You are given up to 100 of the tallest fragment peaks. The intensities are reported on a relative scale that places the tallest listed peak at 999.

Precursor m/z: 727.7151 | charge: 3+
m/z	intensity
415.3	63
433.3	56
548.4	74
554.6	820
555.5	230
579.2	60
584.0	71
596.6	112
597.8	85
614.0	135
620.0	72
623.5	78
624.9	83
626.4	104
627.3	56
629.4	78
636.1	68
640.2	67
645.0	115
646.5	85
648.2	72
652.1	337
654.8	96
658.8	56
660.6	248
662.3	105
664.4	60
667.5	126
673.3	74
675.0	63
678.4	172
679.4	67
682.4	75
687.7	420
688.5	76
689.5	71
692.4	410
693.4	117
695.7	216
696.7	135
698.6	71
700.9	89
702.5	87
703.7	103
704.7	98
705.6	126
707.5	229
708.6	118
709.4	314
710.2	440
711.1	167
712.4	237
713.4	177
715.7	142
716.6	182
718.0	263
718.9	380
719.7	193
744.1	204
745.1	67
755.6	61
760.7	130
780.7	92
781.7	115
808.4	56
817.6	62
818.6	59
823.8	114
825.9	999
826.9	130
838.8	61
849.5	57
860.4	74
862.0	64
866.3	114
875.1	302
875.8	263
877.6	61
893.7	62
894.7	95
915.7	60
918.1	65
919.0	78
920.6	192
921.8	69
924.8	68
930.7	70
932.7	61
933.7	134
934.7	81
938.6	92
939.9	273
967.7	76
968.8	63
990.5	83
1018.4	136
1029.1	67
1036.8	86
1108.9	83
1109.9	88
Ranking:
  SDTEVYIAGHNTLLAHAAAVK - 99%
Theoretical neutral mass: 2180.1226 Da
Explained intensity: 28%
Cleavages seen: 10 of 20
Protein: beta-glucosidase (SELMODRAFT_151109, D8RYS2)
Measured neutral mass: 2180.123 Da
Residues whose order the peaks leave open: S1-E4, N11-T12, A15-H16, A17-K21
Fragment matches: b(4) 433.3 | y(11)^2 554.6 | y(12)^2 623.5 | b(12)^2 645.0 | y(13)^2 652.1 | y(7) 667.5 | y(14)^2 687.7 | b(13)-H2O^2 692.4 | y(15)^2 744.1 | b(7) 808.4 | y(16)^2 825.9 | b(16)^2 862.0 | y(17)^2 875.1

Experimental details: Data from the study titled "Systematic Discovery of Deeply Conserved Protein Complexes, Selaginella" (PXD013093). The material is from Selaginella moellendorffii. Conditions of this sample: run type: fraction series; material: green tissue; extract: native protein extract, size exclusion chromatography; fraction: SEC fraction 30. Protein cleavage by trypsin. Instrument = Orbitrap Fusion Lumos. Fragment masses are of low resolution, good to about 0.5 m/z.